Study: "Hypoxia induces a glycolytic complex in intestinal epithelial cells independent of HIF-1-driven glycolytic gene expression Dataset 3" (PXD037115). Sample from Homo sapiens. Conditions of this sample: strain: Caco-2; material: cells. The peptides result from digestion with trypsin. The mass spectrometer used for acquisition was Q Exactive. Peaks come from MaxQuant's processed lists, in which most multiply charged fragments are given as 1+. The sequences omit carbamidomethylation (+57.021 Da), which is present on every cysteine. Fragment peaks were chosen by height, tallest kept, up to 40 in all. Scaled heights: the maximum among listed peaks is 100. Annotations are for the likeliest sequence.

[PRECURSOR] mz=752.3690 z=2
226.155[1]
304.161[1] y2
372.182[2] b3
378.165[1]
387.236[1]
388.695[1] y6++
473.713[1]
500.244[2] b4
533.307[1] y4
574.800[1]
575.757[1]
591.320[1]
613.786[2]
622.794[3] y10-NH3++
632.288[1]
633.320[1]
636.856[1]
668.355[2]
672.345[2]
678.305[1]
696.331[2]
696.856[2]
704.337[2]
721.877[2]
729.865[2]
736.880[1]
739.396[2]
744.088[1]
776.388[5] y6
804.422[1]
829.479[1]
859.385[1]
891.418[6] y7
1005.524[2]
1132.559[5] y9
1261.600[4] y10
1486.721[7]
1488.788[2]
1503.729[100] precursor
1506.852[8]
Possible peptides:
  LEEQLDNETKER, 99%
Chemical formula: C61H102N18O26; Calculated mass: 1502.7213 Da; Precursor error: +1.4 ppm; Bond coverage: 7 of 11; Specificity: one end was not made by the enzyme; Stretches of unproven order: L1-E2, N7-E8, T9-K10, E11-R12